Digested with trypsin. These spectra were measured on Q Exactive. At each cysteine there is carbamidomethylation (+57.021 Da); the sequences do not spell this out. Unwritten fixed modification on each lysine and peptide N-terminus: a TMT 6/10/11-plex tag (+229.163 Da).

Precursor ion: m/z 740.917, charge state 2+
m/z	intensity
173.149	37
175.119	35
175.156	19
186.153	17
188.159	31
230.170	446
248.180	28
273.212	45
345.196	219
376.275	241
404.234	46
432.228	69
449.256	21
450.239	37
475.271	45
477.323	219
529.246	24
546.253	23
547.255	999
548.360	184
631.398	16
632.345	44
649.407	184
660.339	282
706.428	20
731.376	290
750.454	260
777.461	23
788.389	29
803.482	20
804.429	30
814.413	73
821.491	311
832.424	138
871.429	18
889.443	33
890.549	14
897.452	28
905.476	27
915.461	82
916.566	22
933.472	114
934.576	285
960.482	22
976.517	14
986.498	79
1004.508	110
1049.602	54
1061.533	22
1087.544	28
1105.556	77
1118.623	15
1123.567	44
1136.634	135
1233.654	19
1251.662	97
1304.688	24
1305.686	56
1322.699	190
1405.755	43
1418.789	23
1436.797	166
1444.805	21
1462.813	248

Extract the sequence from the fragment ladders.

Precursor m/z 740.917, charge 2+, neutral mass 1479.819 Da.

With water plus a proton (19.018) as the starting point, the y ladder from the C-terminus reads:
y1 376.275: +357.257 = K(+229.16)
y2 477.323: +101.048 = T
y3 548.360: +71.037 = A
y4 649.407: +101.047 = T
y5 750.454: +101.047 = T
y6 821.491: +71.037 = A
y7 934.576: +113.085 = L/I
y8 1049.602: +115.026 = D
y9 1136.634: +87.032 = S
From: last y ion; to: whole peptide (MH+); difference: 344.19 = D with the terminal +229.16

Starting from a proton (1.007), the b series reads from the N-terminus:
b1 345.196: +344.189 = D with the terminal +229.16
b2 432.228: +87.032 = S
b3 547.255: +115.027 = D
b4 660.339: +113.084 = L/I
b5 731.376: +71.037 = A
b6 832.424: +101.048 = T
b7 933.472: +101.048 = T
b8 1004.508: +71.036 = A
b9 1105.556: +101.048 = T
From the final b ion to the whole peptide (MH+ minus water): 357.26 = K(+229.16)

The spectrum matches DSDIATTATK, whose calculated mass is 1479.819 Da. The mass differences alone cannot distinguish L from I.

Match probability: 99%
Annotated peaks:
* 376.28 = y1
* 477.32 = y2
* 548.36 = y3
* 649.41 = y4
* 750.45 = y5
* 821.49 = y6
* 934.58 = y7
* 1049.60 = y8
* 1136.63 = y9
* 345.20 = b1
* 432.23 = b2
* 547.26 = b3
* 660.34 = b4
* 731.38 = b5
* 832.42 = b6
* 933.47 = b7
* 1004.51 = b8
* 1105.56 = b9
* 631.40 = y4-18
* 803.48 = y6-18
* 916.57 = y7-18
* 1118.62 = y9-18
* 529.25 = b3-18
* 814.41 = b6-18
* 915.46 = b7-18
* 986.50 = b8-18
* 1087.54 = b9-18
* 404.23 = a2
* 632.35 = a4
* 804.43 = a6
* 905.48 = a7
* 976.52 = a8
* 230.17 = cleaved tag